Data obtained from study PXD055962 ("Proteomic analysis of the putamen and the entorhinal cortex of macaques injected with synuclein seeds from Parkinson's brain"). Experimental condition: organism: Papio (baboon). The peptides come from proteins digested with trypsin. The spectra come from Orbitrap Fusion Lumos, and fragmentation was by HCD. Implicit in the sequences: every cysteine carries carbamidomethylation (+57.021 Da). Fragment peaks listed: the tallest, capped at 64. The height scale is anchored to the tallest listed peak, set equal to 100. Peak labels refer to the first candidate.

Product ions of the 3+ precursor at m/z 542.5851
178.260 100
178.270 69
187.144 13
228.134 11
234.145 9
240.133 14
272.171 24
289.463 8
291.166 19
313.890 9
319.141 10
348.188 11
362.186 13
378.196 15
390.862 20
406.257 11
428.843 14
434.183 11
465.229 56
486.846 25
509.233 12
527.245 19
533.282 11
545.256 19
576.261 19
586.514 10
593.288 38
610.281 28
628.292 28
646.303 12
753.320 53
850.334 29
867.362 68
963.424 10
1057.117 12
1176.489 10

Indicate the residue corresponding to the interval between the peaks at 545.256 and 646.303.
Difference 101.047, in line with threonine (T) (residue mass 101.048).

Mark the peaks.
234.145 y2+ +SK; 291.166 y3+ +G; 378.196 y4+ +S; 465.229 y5+ +S; 593.288 y6+ +Q; 753.320 y7+ +C; 867.362 y8+ +N; 434.183 y8++; 545.256 b5+; 646.303 b6+ +T; 576.261 y6-NH3+; 850.334 y8-NH3+; 963.424 y9-NH3+; 240.133 b2-H2O+; 527.245 b5-H2O+; 628.292 b6-H2O+; 228.134 int(LN)

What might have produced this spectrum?
#1 EKDTATLNCQSSGSK, very high